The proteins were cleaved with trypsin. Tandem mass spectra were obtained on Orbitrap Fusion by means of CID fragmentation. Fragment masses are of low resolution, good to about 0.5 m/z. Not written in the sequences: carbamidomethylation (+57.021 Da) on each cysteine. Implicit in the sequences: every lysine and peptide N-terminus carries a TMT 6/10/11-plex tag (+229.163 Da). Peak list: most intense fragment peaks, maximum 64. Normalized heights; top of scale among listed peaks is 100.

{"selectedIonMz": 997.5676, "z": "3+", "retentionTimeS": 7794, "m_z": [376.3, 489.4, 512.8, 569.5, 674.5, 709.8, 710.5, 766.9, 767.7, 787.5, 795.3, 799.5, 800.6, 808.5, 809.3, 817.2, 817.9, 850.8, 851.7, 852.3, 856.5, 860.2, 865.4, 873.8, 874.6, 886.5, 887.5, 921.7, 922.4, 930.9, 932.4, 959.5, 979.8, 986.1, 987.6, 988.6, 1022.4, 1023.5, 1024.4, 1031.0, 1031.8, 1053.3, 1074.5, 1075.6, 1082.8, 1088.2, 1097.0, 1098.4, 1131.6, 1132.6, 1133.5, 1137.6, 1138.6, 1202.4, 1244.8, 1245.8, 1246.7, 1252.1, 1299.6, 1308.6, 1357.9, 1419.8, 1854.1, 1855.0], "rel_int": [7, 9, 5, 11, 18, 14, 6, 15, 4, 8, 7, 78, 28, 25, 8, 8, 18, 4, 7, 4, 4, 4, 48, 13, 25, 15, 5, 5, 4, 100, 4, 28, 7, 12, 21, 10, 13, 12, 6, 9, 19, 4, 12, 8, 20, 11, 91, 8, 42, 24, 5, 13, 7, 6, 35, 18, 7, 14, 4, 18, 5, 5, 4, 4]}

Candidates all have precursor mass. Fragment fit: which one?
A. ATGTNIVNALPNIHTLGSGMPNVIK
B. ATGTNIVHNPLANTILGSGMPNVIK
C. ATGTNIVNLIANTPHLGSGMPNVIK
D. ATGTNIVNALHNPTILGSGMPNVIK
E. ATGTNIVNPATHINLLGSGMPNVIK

B, sequence ATGTNIVHNPLANTILGSGMPNVIK. Matched ions (b and y): 19 for A, 27 for B, 19 for C, 22 for D and 21 for E.

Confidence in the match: secure
Peak assignments:
* 376.3 = y1
* 489.4 = y2
* 799.5 = y5
* 987.6 = y7
* 1074.5 = y8
* 1131.6 = y9
* 1244.8 = y10
* 1357.9 = y11
* 1854.1 = y16
* 1053.3 = y18++
* 787.5 = b6
* 886.5 = b7
* 1137.6 = b9
* 569.5 = b9++
* 674.5 = b11++
* 709.8 = b12++
* 766.9 = b13++
* 817.9 = b14++
* 873.8 = b15++
* 930.9 = b16++
* 959.5 = b17++
* 1031.0 = b19++
* 1097.0 = b20++
* 1202.4 = b22++
* 1252.1 = b23++
* 1308.6 = b24++
* 808.5 = b14-H2O++
* 921.7 = b16-H2O++
* 865.4 = b15-H2O++ or b15-NH3++
* 1022.4 = b19-H2O++ or b19-NH3++
* 800.6 = y5 isotope
* 887.5 = b7 isotope
* 988.6 = y7 isotope
* 1075.6 = y8 isotope
* 1132.6 = y9 isotope
* 1138.6 = b9 isotope
* 1245.8 = y10 isotope
* 1855.0 = y16 isotope